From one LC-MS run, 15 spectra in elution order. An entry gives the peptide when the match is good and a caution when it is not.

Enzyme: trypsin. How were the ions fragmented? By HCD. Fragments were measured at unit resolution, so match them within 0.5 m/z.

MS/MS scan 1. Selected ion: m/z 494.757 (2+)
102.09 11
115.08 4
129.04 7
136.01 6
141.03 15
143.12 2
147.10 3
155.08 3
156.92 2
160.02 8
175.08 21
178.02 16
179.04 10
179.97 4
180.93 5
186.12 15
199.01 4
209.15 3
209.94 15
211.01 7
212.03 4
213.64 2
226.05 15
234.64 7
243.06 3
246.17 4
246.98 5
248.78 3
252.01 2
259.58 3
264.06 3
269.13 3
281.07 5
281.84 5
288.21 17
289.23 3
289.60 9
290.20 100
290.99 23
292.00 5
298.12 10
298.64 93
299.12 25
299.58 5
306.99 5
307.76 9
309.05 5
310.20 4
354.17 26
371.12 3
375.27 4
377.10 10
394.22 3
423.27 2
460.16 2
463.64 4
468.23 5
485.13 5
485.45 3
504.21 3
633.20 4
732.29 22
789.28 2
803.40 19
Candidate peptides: unidentified

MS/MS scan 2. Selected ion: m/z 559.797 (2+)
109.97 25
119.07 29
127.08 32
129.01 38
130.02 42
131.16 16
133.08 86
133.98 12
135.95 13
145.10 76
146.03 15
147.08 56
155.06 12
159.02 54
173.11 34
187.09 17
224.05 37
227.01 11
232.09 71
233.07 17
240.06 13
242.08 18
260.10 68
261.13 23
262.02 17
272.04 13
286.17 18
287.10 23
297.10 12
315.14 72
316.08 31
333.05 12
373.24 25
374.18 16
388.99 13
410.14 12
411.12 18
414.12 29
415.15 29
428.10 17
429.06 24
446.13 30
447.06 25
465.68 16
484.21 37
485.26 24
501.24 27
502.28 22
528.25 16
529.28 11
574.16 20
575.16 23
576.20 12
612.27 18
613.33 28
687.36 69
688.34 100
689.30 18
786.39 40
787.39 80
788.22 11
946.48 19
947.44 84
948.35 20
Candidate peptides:
  ATC(+57.02)VE(+57.02)QILK (prob. 0.75)
Annotated peaks: 145.10: a2, 315.14: b3-H2O, 687.36: y5, 260.10: y2, 147.08: y1, 786.39: y6, 129.01: y1-H2O, 173.11: b2, 414.12: b4-H2O, 501.24: y4, 373.24: y3, 946.48: y7, 155.06: b2-H2O, 333.05: b3

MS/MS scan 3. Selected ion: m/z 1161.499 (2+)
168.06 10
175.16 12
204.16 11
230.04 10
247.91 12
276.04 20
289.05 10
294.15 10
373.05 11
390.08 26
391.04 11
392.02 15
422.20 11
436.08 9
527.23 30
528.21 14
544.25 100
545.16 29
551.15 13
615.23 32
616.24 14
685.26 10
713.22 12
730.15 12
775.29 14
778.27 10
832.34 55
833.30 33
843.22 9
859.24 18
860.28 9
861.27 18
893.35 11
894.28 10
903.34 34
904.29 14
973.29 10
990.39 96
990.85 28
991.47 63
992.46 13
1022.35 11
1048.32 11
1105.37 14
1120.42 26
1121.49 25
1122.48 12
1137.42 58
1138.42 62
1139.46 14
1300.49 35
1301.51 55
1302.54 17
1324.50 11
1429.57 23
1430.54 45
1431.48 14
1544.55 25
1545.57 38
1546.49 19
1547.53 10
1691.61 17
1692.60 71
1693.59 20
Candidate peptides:
  IN(+0.98)NC(+57.02)KFDEYFSAGC(+57.02)APGSQR (prob. 0.40)
  INN(+0.98)C(+57.02)KFDEYFSAGC(+57.02)APGSQR (prob. 0.35)
Positional isomers that this scan does not fully resolve.
Annotated peaks (best match): 544.25: y5, 990.39: y10, 1137.42: y11, 832.34: y8, 1300.49: y12, 903.34: y9, 833.30: y8 isotope, 615.23: y6, 527.23: y5-NH3, 545.16: y5 isotope, 990.85: y17++, 1120.42: y11-NH3, 390.08: y3, 1544.55: y14, 1429.57: y13, 1691.61: y15, 904.29: y9 isotope, 528.21: y5-NH3 isotope, 1105.37: y19++, 616.24: y6 isotope, 775.29: y7, 175.16: y1, 373.05: y3-NH3, 893.35: b7, 1022.35: b8, 973.29: y10-NH3, 778.27: b6

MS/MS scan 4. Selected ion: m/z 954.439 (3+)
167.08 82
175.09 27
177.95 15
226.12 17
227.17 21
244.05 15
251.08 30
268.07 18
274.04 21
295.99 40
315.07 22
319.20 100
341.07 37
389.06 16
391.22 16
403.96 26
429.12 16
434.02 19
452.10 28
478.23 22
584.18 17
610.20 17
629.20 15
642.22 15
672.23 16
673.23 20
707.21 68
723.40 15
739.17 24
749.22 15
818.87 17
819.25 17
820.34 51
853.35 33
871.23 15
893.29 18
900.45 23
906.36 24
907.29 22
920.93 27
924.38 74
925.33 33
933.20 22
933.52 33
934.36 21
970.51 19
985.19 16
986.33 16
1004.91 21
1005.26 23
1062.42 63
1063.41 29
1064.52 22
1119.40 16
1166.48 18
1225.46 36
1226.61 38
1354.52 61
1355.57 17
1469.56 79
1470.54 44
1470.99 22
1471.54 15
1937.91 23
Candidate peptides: no reliable match

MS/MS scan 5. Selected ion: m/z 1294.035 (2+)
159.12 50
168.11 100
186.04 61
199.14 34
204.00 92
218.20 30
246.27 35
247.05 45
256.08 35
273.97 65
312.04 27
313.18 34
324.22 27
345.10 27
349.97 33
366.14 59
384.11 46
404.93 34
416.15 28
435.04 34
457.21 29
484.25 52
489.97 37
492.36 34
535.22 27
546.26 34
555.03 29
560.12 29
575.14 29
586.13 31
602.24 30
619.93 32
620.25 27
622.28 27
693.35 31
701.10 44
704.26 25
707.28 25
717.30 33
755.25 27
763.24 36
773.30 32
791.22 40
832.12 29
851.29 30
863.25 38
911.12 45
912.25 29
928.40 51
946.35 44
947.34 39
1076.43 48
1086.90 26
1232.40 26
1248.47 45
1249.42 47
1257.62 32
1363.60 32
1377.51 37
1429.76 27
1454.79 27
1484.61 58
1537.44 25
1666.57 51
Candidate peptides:
  WSGFSDGAIEC(+57.02)ETAEN(-17.03)TEEC(+57.02)IAK (prob. 0.40)
Annotated peaks: 273.97: b2, 1666.57: y14, 1076.43: y9, 1248.47: y11, 1377.51: y12, 256.08: b2-H2O, 313.18: y3-H2O, 218.20: y2, 602.24: y5-H2O, 620.25: y5, 1537.44: y13

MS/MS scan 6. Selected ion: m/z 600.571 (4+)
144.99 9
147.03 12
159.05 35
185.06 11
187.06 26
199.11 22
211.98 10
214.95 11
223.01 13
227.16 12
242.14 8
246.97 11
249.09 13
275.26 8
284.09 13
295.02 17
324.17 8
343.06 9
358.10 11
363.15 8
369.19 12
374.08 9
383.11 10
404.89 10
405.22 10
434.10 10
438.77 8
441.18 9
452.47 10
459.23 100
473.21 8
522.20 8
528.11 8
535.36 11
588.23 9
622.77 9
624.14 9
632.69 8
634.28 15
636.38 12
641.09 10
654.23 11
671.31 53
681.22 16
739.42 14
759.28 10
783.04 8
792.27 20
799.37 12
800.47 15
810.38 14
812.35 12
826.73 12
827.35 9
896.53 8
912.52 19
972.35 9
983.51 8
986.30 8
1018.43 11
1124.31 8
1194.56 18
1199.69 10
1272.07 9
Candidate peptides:
  LLN(+0.98)NKYPDAVATWLKPDPSQK (prob. 0.45)
  LLNN(+0.98)KYPDAVATWLKPDPSQK (prob. 0.40)
Positional isomers that this scan does not fully resolve.
Annotated peaks (best match): 459.23: y4, 671.31: y6, 159.05: imm. W, 199.11: a2, 912.52: y8, 147.03: y1, 799.37: y7, 227.16: b2, 1199.69: y10, 441.18: y4-H2O, 827.35: y15++ or b7-NH3, 972.35: y17++, 374.08: b6++, 324.17: b3-H2O, 275.26: y2

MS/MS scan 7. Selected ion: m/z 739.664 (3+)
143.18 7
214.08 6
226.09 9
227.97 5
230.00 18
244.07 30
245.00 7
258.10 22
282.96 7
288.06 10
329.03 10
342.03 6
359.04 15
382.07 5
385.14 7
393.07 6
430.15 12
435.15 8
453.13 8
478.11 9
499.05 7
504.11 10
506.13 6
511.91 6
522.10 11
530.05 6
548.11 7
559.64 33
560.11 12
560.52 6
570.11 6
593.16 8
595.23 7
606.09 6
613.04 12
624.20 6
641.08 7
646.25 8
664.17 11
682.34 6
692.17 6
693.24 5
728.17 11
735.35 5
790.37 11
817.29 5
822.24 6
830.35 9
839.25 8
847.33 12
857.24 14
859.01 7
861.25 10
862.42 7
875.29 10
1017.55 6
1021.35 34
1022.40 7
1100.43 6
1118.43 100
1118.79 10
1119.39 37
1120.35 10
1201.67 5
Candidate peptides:
  AAASFFSASC(+57.02)VPC(+57.02)AD(-18.01)QSSFPK (prob. 0.80)
  AAASFFSASC(+57.02)VPC(+57.02)ADQS(-18.01)SFPK (prob. 0.10)
Positional isomers that this scan does not fully resolve.
Annotated peaks (best match): 1118.43: y10, 1021.35: y9, 559.64: y10++, 244.07: y2, 430.15: b5-H2O, 790.37: y7, 664.17: b7-H2O, 861.25: y8, 226.09: y2-H2O, 478.11: y4, 1022.40: y9 isotope, 595.23: b6, 862.42: y8 isotope, 682.34: b7, 822.24: b9-H2O, 214.08: b3, 1100.43: y10-H2O, 735.35: b8-H2O

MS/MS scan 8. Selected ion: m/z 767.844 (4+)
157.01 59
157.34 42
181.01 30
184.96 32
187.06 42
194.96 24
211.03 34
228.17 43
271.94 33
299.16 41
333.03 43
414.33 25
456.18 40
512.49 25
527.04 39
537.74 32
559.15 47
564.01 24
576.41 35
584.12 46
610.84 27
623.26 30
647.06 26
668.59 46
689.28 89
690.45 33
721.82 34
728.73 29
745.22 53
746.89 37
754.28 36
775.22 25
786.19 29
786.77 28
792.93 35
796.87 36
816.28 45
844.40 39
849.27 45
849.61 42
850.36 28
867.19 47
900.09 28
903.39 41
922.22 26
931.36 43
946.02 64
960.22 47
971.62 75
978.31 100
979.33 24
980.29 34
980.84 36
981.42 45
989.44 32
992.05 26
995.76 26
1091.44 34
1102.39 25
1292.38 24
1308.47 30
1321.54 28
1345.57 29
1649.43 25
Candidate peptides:
  (+43.01)-LALDVAHIHEEC(+57.02)C(+57.02)QGNSLEC(+57.02)LQDGEK (prob. 0.35)
Annotated peaks: 978.31: y8, 689.28: y6, 971.62: y25+++, 946.02: b16++, 157.01: b1, 849.27: y7, 228.17: b2, 333.03: y3, 456.18: b4, 576.41: y5, 1091.44: y9, 690.45: y6 isotope, 989.44: b17++, 647.06: y11++, 1292.38: y11, 979.33: y8 isotope

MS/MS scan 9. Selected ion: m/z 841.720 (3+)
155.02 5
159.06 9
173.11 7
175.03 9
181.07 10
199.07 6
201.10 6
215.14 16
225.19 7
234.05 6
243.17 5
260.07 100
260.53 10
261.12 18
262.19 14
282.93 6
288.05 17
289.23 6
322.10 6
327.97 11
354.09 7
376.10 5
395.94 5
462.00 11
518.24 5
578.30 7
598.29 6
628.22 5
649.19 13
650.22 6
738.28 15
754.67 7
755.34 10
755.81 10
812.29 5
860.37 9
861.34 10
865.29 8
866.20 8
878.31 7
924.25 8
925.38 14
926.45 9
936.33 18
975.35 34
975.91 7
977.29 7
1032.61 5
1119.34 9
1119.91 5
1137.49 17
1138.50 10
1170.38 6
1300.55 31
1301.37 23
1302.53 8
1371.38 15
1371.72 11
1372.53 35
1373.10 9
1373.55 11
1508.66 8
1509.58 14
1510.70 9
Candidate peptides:
  (+43.01)-MIATDPDDIHAYNVADFESLSR (prob. 0.85)
Modified residues: carbamylation on the N-terminus
Annotated peaks: 260.07: a2, 975.35: y17++, 1300.55: y11, 1301.37: y11 isotope, 1137.49: y10, 288.05: b2, 1371.38: y12, 738.28: y6, 462.00: y4, 755.34: y13++, 1138.50: y10 isotope, 175.03: y1 or b1, 1119.34: y10-H2O, 860.37: y15-NH3++ or y15-H2O++, 924.25: y8, 1508.66: y13, 1032.61: y18++

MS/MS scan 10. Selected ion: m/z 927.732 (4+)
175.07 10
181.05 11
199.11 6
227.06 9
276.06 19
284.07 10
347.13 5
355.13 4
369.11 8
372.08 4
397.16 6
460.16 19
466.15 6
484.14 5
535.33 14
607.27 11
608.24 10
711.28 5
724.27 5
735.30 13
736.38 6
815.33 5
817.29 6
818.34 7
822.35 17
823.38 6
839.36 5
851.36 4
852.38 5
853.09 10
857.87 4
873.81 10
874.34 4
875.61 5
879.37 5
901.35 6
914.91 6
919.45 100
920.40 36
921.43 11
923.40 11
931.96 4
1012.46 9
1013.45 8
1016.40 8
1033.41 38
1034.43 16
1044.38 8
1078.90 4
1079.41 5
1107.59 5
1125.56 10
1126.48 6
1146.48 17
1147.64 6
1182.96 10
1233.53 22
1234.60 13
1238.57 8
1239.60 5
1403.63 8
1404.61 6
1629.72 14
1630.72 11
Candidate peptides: unassigned

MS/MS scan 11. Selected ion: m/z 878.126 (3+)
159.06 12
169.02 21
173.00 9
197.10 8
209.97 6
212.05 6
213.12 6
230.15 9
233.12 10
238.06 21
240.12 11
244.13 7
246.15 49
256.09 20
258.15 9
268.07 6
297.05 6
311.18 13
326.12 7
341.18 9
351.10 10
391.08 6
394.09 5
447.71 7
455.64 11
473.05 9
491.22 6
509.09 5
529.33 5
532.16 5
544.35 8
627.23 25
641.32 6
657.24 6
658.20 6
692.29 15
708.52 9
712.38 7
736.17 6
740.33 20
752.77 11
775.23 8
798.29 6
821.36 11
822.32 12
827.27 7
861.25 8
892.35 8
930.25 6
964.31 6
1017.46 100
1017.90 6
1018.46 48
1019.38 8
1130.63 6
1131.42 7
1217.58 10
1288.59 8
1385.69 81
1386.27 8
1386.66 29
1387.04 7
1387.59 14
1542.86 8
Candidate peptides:
  (+57.02)-VTASGPGLSTYGVPASLPVEFAIDAR (prob. 0.70)
Annotated peaks: 1017.46: y9, 1385.69: y13, 246.15: y2, 627.23: b7, 238.06: y4++, 740.33: b8, 692.29: y6, 311.18: b3-H2O, 240.12: b2-H2O, 821.36: y7, 1217.58: y11, 230.15: a2, 258.15: b2, 473.05: b5, 708.52: b15++, 1288.59: y12, 827.27: b9, 712.38: a8, 1130.63: y10

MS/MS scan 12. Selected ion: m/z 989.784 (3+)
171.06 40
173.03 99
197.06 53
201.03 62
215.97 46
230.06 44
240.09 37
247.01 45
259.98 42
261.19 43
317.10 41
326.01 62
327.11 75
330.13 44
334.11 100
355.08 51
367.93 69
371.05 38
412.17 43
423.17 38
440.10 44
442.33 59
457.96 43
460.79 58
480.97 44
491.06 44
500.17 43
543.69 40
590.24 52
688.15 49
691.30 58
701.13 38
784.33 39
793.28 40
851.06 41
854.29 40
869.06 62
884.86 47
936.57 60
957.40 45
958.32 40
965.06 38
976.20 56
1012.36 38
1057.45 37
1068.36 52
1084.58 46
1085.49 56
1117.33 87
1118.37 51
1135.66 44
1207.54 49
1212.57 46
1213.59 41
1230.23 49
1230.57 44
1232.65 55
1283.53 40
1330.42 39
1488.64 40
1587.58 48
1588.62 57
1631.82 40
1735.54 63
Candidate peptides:
  SGDGC(+57.02)LESQLSVFLDEIC(+57.02)HETELSNK (prob. 0.90)
Modified residues: carbamidomethylation on C5 and carbamidomethylation on C18
Annotated peaks: 1117.33: y9, 691.30: y6, 1588.62: y13 isotope, 590.24: y5, 1118.37: y9 isotope, 1587.58: y13, 957.40: y8, 1230.57: y10, 261.19: y2, 259.98: b3, 317.10: b4

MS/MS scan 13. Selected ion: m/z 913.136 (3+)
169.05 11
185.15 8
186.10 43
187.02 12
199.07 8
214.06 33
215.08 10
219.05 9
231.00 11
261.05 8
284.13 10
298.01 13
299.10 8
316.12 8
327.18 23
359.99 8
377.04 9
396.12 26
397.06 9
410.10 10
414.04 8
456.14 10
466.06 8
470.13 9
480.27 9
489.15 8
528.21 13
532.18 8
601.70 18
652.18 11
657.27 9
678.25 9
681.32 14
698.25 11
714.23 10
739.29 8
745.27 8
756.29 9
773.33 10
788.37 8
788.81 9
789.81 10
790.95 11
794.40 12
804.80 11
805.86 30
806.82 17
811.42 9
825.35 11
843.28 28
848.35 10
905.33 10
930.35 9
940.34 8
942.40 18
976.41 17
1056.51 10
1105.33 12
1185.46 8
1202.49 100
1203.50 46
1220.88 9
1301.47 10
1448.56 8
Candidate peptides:
  NVLSIATITFTQFVPEATEE(+57.02)EVNK (prob. 0.40)
  NVLSIATITFTQFVPEATEEE(+57.02)VNK (prob. 0.15)
  NVLSIATITFTQFVPEATE(+57.02)EEVNK (prob. 0.15)
Positional isomers that this scan does not fully resolve.
Annotated peaks (best match): 1202.49: y10, 1203.50: y10 isotope, 186.10: a2, 214.06: b2, 327.18: b3, 601.70: y10++, 976.41: y8, 681.32: b7-H2O, 1105.33: y9, 794.40: b8-H2O, 905.33: y7, 1301.47: y11, 788.81: y13++, 657.27: y5-H2O, 1185.46: y10-NH3, 261.05: y2, 414.04: b4, 489.15: y4, 1448.56: y12

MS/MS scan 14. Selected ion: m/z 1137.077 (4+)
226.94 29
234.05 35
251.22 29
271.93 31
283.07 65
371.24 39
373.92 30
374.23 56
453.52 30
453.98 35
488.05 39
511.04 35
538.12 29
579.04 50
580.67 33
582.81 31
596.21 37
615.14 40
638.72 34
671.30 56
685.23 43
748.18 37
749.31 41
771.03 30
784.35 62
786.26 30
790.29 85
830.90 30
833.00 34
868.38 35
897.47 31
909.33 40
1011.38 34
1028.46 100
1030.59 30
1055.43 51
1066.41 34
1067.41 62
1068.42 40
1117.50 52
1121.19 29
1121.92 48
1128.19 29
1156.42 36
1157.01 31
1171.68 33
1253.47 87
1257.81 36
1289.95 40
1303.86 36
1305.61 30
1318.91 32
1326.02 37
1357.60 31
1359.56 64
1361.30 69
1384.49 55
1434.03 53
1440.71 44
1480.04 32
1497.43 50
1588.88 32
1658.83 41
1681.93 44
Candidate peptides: not identified

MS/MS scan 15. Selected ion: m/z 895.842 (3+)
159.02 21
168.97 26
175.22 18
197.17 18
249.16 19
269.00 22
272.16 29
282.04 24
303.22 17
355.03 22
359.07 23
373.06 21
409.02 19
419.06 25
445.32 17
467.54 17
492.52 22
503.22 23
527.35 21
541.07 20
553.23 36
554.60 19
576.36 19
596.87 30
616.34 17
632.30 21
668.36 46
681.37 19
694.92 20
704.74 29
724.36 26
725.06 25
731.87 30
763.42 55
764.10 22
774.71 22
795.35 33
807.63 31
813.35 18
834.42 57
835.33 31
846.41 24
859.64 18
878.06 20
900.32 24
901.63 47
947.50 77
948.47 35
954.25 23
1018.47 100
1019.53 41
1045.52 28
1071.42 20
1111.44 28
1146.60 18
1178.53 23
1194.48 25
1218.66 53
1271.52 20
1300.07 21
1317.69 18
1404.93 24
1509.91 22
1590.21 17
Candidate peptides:
  (+57.02)-NPNKNVIFSPLSVSIALAFLSLGAR (prob. 0.55)
  NPNK(+57.02)NVIFSPLSVSIALAFLSLGAR (prob. 0.05)
Positional isomers that this scan does not fully resolve.
Annotated peaks (best match): 1018.47: y10, 947.50: y9, 834.42: y8, 763.42: y7, 1218.66: y12, 1019.53: y10 isotope, 948.47: y9 isotope, 807.63: y16++, 835.33: y8 isotope, 724.36: b6, 503.22: y5, 355.03: a3, 269.00: b2, 1071.42: b9, 1317.69: y13, 303.22: y3, 616.34: y6